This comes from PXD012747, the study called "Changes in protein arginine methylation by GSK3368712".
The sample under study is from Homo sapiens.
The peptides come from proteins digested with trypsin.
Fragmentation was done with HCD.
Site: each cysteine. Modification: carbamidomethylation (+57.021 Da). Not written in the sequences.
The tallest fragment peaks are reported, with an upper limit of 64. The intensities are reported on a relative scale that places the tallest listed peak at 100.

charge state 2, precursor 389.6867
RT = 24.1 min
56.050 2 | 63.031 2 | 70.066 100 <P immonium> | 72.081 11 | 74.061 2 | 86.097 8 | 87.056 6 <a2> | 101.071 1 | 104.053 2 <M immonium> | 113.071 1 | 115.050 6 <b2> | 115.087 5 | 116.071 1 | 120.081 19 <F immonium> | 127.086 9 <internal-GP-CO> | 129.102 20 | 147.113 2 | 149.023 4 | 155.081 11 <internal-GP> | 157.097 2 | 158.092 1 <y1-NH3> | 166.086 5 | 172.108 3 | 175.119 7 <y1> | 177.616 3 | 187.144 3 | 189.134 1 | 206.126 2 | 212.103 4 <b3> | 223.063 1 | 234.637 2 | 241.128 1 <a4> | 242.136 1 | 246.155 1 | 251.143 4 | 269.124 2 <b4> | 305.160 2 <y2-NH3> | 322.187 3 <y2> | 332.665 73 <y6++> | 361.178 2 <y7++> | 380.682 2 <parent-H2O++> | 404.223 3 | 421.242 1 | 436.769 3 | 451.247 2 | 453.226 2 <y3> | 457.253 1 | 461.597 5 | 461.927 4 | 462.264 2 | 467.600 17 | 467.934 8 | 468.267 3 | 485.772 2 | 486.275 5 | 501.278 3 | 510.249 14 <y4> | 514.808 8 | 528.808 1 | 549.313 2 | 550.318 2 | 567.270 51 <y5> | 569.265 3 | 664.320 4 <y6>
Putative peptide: GGPGGMFR (prob. 99%)
Calculated mass: 777.3592 Da
Precursor error: -0.4 ppm
Matched intensity: 66%
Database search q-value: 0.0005
From protein: RNA-binding protein EWS (EWSR1, Q01844)
Position in protein: 582-589
Measured neutral mass: 777.359 Da
Residues the ladder does not order: none